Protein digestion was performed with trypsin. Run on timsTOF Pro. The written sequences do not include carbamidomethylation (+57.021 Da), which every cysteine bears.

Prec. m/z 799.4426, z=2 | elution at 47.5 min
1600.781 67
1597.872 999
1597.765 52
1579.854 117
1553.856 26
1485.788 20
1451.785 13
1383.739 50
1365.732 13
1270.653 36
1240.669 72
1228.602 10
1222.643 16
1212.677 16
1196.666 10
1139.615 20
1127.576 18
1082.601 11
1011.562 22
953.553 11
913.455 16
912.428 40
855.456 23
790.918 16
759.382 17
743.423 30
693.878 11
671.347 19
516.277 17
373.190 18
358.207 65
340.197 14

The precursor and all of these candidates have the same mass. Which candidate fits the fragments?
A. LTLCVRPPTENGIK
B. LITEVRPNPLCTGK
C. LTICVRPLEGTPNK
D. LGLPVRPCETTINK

Result: C, LTICVRPLEGTPNK. b and y ions with a match: 6 for A, 2 for B, 11 for C and 1 for D.

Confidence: confident
Ions assigned:
  358.207 y(3)
  516.277 y(5)
  855.456 y(8)
  1011.562 y(9)
  1270.653 y(11)
  1383.739 y(12)
  743.423 b(6)
  953.553 b(8)
  1082.601 b(9)
  1139.615 b(10)
  1240.669 b(11)
  340.197 y(3)-H2O
  1365.732 y(12)-H2O
  1212.677 a(11)
  790.918 p-NH3++
  1597.872 p
  373.190 ICV internal